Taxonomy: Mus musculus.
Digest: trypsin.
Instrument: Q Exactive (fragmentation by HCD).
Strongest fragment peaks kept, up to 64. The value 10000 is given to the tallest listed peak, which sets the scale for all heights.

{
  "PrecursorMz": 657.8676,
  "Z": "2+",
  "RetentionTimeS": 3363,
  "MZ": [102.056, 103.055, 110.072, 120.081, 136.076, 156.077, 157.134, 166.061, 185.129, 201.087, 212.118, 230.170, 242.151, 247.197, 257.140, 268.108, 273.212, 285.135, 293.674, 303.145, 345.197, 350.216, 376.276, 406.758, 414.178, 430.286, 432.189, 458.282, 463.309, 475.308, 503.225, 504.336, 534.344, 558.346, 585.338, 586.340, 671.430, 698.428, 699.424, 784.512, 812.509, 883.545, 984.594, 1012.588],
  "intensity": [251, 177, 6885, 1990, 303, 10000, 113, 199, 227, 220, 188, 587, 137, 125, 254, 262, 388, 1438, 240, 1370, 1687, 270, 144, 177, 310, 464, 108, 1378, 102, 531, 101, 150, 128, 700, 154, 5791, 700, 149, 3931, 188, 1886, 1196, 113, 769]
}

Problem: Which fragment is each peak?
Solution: 156.077: y1 +H; 303.145: y2 +F; 432.189: y3 +E; 503.225: y4 +A; 345.197: b1 +[TMT6plex]-D; 458.282: b2 +L; 586.340: b3 +Q; 699.424: b4 +I; 812.509: b5 +L; 883.545: b6 +A; 1012.588: b7 +E; 285.135: y2-H2O; 414.178: y3-H2O; 430.286: a2; 558.346: a3; 671.430: a4; 784.512: a5; 984.594: a7; 157.134: internal LA-CO; 185.129: internal LA; 201.087: internal AE; 242.151: internal LQ; 102.056: immonium E; 110.072: immonium H; 120.081: immonium F; 230.170: cleaved tag

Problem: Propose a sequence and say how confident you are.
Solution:
  [TMT6plex]-DLQILAEFH (secure, 99%)